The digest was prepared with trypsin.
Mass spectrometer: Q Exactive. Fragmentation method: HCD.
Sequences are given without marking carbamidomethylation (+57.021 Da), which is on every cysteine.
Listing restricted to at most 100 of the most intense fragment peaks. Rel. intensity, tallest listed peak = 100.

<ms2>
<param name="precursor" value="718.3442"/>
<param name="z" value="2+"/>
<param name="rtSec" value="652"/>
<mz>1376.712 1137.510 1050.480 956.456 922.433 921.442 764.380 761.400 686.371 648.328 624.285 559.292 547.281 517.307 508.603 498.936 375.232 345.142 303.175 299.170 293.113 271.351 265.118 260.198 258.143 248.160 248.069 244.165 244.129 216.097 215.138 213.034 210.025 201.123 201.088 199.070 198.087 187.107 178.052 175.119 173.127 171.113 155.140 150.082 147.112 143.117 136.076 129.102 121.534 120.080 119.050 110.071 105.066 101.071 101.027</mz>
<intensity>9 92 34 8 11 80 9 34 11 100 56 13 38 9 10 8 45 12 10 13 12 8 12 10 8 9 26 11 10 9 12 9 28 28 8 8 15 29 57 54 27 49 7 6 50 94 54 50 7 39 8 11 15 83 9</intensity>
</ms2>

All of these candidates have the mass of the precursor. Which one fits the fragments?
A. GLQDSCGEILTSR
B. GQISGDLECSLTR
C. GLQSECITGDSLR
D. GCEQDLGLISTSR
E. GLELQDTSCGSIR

C
Matched b and y ions: 4 for A, 4 for B, 9 for C, 1 for D and 3 for E.

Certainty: very strong
What each peak is: 175.119 y1, 375.232 y3, 547.281 y5, 648.328 y6, 921.442 y8, 1050.480 y9, 1137.510 y10, 171.113 b2, 299.170 b3, 624.285 y11-H2O++, 143.117 a2, 173.127 internal SL-CO, 198.087 internal QS-H2O, 201.123 internal SL, 215.138 internal IT, 216.097 internal QS, 345.142 internal QSE, 101.071 imm. Q